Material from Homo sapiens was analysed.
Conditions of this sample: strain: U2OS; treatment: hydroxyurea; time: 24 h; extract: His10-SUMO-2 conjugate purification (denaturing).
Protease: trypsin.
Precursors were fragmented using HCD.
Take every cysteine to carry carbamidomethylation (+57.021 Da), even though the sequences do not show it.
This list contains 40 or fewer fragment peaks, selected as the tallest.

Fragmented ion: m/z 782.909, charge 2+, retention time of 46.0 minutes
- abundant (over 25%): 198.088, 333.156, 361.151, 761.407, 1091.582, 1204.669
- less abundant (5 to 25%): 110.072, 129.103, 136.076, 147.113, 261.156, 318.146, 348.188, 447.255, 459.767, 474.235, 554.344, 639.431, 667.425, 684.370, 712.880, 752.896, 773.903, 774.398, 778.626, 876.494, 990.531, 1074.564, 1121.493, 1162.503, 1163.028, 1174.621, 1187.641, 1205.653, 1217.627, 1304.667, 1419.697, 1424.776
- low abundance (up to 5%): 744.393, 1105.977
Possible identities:
1. (+43.01)-PGYITNSSRVVSNK	almost certain
Mods: carbamylation on the N-terminus | Elemental formula: C66H109N21O23 | Explained intensity: 63% | Neutral mass: 1563.803 Da | Order taken from the database: S7-V10
Explained peaks: 147.11 [y1 +K], 261.16 [y2 +N], 348.19 [y3 +S], 447.26 [y4 +V], 876.49 [y8], 990.53 [y9 +N], 1091.58 [y10 +T], 1204.67 [y11 +I], 684.37 [y12 2+ +Y], 712.88 [y13 2+ +G], 198.09 [b2 +(+43.01)-PG], 361.15 [b3 +Y], 474.24 [b4 +I], 1217.63 [b11], 1304.67 [b12 +S], 129.10 [y1-H2O], 1074.56 [y10-NH3], 1187.64 [y11-NH3], 333.16 [a3], 773.90 [parent-H2O 2+], 774.40 [parent-NH3 2+], 136.08 [imm(Y)]